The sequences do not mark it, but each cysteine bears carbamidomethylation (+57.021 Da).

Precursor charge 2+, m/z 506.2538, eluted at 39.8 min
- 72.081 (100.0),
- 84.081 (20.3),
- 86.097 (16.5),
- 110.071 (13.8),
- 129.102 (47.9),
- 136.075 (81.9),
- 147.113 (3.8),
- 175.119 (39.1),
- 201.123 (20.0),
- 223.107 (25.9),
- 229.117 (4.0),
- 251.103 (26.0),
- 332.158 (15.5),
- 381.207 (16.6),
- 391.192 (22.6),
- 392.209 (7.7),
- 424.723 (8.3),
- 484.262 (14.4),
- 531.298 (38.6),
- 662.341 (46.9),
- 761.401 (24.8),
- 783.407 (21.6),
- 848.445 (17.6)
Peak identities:
175.119 y1
531.298 y5
662.341 y6
761.401 y7
381.207 y7^2
848.445 y8
424.723 y8^2
251.103 b2
332.158 b3-H2O
223.107 a2
72.081 immonium V
84.081 immonium K-NH3
136.075 immonium Y
Sequence: YSVMNGGKR
Conf.: 99%
Formula: C42H70N14O13S
Calculated monoisotopic mass: 1010.4967 Da
Share of listed intensity explained: 73%
Bonds covered: 5 of 8
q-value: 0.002
Neutral mass: 1010.493 Da
Residues the ladder does not order: N5-K8

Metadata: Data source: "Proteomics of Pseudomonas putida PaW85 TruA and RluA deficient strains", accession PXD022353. The origin of the sample is Pseudomonas putida KT2440. Conditions of this sample: strain: PaW85 (KT2440 isogenic); material: whole cells; genotype: wild type; medium: M9 glucose + casamino acids; time: mid-log phase. Proteins were digested with trypsin. Which instrument? LTQ Orbitrap XL.